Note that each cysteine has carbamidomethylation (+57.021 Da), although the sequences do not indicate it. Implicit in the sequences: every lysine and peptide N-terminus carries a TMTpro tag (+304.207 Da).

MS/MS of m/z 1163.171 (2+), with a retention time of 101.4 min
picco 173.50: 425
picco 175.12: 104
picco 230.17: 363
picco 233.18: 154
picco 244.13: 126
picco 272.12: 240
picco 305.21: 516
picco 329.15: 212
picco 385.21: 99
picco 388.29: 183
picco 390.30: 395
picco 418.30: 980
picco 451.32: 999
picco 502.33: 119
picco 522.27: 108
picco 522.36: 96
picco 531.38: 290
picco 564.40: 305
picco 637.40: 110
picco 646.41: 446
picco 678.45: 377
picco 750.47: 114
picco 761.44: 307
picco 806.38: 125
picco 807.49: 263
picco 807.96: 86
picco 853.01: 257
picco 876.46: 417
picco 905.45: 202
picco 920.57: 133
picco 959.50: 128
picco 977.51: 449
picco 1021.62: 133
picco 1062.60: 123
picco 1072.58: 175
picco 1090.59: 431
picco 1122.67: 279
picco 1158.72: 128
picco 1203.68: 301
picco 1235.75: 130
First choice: ILDDDTIITTLENLK [high]
Theoretical neutral mass: 2324.3336 Da
Explained intensity: 70%
Neutral mass: 2324.327 Da
Order not fixed by the main ion series: none
Peak labels: 451.32 (y1) | 418.30 (b1) | 305.21 (tag ion) | 977.51 (b6) | 646.41 (b3) | 1090.59 (b7) | 876.46 (b5) | 390.30 (a1) | 678.45 (y3) | 761.44 (b4) | 564.40 (y2) | 1203.68 (b8) | 531.38 (b2) | 1122.67 (y7) | 807.49 (y4) | 1072.58 (b7-H2O) | 920.57 (y5) | 1021.62 (y6) | 1235.75 (y8) | 959.50 (b6-H2O) | 1062.60 (a7)

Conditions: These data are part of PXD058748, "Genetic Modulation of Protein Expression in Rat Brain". The sample analysed here came from Rattus norvegicus. The sample: material: whole brain. The protease used was trypsin. Instrument: Orbitrap Fusion, HCD.